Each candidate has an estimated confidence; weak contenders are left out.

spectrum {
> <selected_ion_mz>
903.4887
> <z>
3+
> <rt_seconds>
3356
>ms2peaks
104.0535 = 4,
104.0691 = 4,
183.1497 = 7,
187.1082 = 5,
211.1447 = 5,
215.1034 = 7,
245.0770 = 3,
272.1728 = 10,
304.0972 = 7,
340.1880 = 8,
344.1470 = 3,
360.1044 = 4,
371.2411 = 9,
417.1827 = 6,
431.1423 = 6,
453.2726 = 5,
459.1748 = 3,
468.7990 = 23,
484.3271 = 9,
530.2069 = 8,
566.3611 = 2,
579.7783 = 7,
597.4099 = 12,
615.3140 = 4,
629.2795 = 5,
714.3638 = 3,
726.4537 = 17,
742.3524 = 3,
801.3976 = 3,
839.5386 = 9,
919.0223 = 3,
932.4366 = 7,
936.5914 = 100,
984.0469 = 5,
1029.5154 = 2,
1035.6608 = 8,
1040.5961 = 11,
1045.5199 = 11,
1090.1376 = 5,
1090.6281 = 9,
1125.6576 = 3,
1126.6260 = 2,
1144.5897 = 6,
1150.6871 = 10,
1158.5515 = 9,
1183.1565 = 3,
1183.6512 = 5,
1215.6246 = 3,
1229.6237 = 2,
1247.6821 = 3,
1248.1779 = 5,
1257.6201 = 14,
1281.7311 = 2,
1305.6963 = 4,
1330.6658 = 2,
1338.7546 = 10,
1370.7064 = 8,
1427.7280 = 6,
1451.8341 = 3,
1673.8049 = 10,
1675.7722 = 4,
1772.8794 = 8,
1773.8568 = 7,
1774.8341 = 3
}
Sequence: no confident match

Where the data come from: The sample was sourced from Desulfofundulus sp. TPOSR. Conditions of this sample: strain: TPOSR (DSM 110707); genome: GCF_011393055.1; material: cells; treatment: lactate (20 mM) as electron donor; time: mid-exponential phase. Digestion of the proteins employed trypsin. The instrument in this experiment was Orbitrap Exploris 480; ions were fragmented by HCD.